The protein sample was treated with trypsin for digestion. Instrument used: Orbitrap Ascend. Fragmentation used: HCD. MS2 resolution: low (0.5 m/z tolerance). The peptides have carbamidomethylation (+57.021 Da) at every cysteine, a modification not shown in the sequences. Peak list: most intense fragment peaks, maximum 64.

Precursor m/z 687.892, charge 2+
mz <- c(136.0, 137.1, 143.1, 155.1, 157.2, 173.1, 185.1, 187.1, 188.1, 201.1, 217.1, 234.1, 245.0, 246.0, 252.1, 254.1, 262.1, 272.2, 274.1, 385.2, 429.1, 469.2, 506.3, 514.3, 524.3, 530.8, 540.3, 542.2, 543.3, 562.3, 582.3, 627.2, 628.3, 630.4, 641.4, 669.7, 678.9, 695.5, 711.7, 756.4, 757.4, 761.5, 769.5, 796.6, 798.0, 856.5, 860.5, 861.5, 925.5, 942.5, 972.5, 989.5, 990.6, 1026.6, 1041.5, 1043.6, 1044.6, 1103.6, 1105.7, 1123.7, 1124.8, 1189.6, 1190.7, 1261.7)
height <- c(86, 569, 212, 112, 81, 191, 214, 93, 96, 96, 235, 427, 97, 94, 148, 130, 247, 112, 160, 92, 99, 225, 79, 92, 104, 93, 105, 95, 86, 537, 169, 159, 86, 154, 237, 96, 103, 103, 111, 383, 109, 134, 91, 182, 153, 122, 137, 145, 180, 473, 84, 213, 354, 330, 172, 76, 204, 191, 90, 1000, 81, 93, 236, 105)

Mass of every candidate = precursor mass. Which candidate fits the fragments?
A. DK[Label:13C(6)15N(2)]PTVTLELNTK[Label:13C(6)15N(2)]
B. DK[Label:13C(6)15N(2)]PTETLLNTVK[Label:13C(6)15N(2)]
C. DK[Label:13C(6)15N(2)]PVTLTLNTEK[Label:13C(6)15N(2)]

Answer: B (DK[Label:13C(6)15N(2)]PTETLLNTVK[Label:13C(6)15N(2)]).

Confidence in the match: almost certain
Ion assignments: y1-H2O = 137.1, y1 = 155.1, b2-H2O = 234.1, b2 = 252.1, y2 = 254.1, y4 = 469.2, y10++ or b5-NH3 = 562.3, y5 = 582.3, y11++ = 630.4, precursor-H2O++ = 678.9, y6 = 695.5, y7 = 796.6, y8 = 925.5, y9 = 1026.6, b10-H2O = 1103.6, y10-H2O = 1105.7, y10 = 1123.7, y10 iso1 = 1124.8